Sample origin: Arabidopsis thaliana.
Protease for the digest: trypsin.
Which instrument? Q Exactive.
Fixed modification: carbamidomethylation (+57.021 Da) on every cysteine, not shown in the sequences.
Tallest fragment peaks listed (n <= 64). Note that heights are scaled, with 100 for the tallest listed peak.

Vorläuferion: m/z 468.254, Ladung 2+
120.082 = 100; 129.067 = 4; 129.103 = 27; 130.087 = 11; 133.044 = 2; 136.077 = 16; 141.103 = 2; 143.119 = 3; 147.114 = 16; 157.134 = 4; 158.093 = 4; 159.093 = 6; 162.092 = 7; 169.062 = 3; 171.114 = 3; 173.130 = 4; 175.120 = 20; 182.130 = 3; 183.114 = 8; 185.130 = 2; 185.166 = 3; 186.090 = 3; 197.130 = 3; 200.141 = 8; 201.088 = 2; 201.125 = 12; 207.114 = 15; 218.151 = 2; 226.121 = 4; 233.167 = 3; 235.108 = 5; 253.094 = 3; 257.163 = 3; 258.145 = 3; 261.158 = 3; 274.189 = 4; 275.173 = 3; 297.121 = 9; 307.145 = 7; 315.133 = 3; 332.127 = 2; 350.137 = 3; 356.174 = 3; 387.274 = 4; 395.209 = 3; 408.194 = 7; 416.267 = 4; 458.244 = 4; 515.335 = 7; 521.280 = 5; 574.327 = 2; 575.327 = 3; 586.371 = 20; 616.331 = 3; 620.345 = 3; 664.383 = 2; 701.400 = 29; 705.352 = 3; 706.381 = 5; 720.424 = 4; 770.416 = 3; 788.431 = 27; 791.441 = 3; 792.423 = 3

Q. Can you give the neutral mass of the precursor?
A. 934.493 Da = 2 × (m/z − 1.00728).

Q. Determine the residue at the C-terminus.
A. R, arginine.

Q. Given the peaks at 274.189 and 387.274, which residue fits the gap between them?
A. The spacing of 113.085 matches leucine or isoleucine (L/I), whose residue mass is 113.084.

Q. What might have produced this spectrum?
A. FSDAQIVR
Confidence in the match: very high, 99%
Other contenders: -

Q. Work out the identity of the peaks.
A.
120.082: F immonium
158.093: y1-NH3
175.120: y1
207.114: a2
235.108: b2
257.163: y2-NH3
274.189: y2
315.133: internal DAQ
332.127: b3-H2O
350.137: b3
387.274: y3
515.335: y4
586.371: y5
701.400: y6
770.416: y7-H2O
788.431: y7

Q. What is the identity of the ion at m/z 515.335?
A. Peak m/z 515.335 -> y4: the last 4 residues (QIVR), charge 1+.

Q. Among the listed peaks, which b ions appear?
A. b2 and b3.

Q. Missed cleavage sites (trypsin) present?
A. There are none.